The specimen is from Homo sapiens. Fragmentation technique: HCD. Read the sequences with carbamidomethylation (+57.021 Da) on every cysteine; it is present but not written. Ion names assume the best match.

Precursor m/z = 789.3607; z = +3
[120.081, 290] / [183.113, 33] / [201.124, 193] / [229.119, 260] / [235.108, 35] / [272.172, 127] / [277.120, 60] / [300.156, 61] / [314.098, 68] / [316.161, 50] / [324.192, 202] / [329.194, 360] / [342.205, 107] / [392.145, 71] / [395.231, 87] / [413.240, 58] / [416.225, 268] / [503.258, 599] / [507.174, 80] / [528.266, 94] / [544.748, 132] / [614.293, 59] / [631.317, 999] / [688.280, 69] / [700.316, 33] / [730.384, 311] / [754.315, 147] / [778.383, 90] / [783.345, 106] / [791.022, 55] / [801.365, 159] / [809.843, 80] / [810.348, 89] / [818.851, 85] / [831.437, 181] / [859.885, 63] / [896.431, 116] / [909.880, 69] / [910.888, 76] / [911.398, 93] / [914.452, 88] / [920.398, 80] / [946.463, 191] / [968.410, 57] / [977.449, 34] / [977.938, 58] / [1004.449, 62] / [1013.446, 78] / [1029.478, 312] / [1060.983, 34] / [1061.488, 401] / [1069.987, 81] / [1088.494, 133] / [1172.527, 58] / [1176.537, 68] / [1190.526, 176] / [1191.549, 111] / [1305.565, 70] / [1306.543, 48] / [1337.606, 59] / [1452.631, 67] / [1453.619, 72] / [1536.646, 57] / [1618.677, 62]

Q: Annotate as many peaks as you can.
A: y2+ = 272.172; y3+ = 329.194; y4+ = 416.225; y5+ = 503.258; y6+ = 631.317; y6++ = 316.161; y7+ = 730.384; y8+ = 831.437; y9+ = 946.463; y10+ = 1061.488; y11+ = 1190.526; y12+ = 1337.606; y13+ = 1452.631; b2+ = 229.119; b3+ = 342.205; b4+ = 413.240; b5+ = 528.266; b7+ = 700.316; b8+ = 801.365; b9+ = 914.452; b10+ = 1029.478; b11+ = 1176.537; y6-NH3+ = 614.293; y11-H2O+ = 1172.527; y17-H2O++ = 910.888; y17-NH3++ = 911.398; y18-H2O++ = 968.410; y20-NH3++ = 1060.983; b3-H2O+ = 324.192; b4-H2O+ = 395.231; b9-H2O+ = 896.431; b15-H2O+ = 1618.677; a2+ = 201.124; int FE = 277.120; int LAD = 300.156; int DFE = 392.145; int DFED = 507.174; immonium F = 120.081

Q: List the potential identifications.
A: EVLADGDTLDFEDDTVQSSGPR [almost certain, 99%]

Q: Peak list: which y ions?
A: y2, y3, y4, y5, y6, y7, y8, y9, y10, y11, y12 and y13.